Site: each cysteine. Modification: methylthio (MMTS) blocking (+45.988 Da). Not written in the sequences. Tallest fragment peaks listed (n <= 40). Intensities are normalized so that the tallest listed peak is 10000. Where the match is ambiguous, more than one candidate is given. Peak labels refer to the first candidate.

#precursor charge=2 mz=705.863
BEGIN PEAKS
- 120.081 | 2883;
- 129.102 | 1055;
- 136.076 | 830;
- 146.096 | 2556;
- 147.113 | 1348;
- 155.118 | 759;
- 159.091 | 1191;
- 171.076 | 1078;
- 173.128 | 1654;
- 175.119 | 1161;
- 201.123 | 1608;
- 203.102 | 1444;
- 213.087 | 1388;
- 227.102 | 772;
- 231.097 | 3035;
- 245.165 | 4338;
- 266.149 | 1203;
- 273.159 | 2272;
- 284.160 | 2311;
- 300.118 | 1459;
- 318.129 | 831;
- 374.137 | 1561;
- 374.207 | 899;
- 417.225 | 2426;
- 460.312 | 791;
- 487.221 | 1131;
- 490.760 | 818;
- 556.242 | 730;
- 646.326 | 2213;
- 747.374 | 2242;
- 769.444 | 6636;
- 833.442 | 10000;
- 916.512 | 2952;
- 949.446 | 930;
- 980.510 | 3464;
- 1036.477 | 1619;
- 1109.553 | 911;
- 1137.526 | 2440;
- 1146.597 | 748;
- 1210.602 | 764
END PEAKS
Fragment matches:
y1 +K 147.113
y4 +LSI 460.312
y7 +PEM[Oxidation] 833.442
y7^2 417.225
y8 +F 980.510
y8^2 490.760
y9 +E 1109.553
y10 +T 1210.602
b2 +LS 201.123
y1-H2O 129.102
y7-CH4SO 769.444
y8-CH4SO 916.512
y10-CH4SO 1146.597
b3-H2O 284.160
a2 173.128
int STE-H2O 300.118
int STE 318.129
int PEM[Oxidation] 374.137
int PEM[Oxidation]L 487.221
Imm-F 120.081
Rank 1: LSTEFPEM[Oxidation]LSIK (prob. 0.99)
Formula: C63H103N13O21S | Share of listed intensity explained: 58% | Bond coverage: 6 of 11 | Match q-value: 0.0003 | Observed mass: 1409.711 Da | Residues the ladder does not order: L1-S2, P6-M8, L9-I11

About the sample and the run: The sample originates from Marchantia polymorpha. The peptides come from proteins digested with trypsin. Measured on Orbitrap Exploris 480 (HCD).